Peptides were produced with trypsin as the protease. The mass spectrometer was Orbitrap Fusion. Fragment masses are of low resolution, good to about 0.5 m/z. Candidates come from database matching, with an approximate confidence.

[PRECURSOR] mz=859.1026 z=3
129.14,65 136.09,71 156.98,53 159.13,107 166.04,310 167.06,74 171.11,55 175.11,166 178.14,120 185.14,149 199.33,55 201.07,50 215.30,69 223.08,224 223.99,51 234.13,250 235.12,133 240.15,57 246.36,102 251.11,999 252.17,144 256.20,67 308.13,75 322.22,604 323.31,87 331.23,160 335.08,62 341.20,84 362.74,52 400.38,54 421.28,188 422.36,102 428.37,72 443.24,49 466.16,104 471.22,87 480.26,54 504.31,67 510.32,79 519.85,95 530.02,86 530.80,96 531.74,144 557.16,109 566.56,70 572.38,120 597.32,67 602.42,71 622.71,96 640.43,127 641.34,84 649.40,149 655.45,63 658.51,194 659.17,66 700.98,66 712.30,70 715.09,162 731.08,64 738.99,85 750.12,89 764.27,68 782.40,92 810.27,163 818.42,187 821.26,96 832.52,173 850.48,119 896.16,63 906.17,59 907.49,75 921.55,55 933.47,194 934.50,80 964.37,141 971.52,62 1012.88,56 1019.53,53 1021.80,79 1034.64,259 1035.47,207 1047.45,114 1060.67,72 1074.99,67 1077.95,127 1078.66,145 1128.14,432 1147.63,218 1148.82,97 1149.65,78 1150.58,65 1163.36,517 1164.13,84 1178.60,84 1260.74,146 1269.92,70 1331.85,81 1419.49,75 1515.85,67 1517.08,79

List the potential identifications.
LHAVLDNC(+57.02)HPSAILTTTEAAEGVR
How sure: 0.99
Other candidates: -

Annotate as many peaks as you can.
| m/z | ion |
|---|---|
| 251.11 | b2+ |
| 322.22 | b3+ |
| 1163.36 | y22++ |
| 166.04 | y3++ |
| 1034.64 | y10+ |
| 1147.63 | y11+ |
| 1035.47 | y10+ isotope |
| 658.51 | b12++ |
| 933.47 | y9+ |
| 421.28 | b4+ |
| 832.52 | y8+ |
| 175.11 | y1+ |
| 715.09 | b13++ |
| 331.23 | y3+ |
| 649.40 | b6+ |
| 1260.74 | y12+ |
| 964.37 | y18++ |
| 1077.95 | y20++ |
| 1148.82 | y11+ isotope |
| 530.80 | b9++ |
| 1331.85 | y13+ |
| 934.50 | y9+ isotope |
| 1021.80 | y19++ |
| 1060.67 | b9+ |
| 602.42 | y6+ |
| 256.20 | y2-H2O+ |
| 1515.85 | y15+ |
| 443.24 | y4-NH3+ |

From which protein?
Long-chain-fatty-acid--AMP ligase FadD32 (fadD32, A0R618), residues 119 to 142.

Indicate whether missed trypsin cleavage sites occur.
The peptide contains none.

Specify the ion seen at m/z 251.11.
You are looking at b2+ at m/z 251.11, which corresponds to the first 2 residues (LH), charge 1+.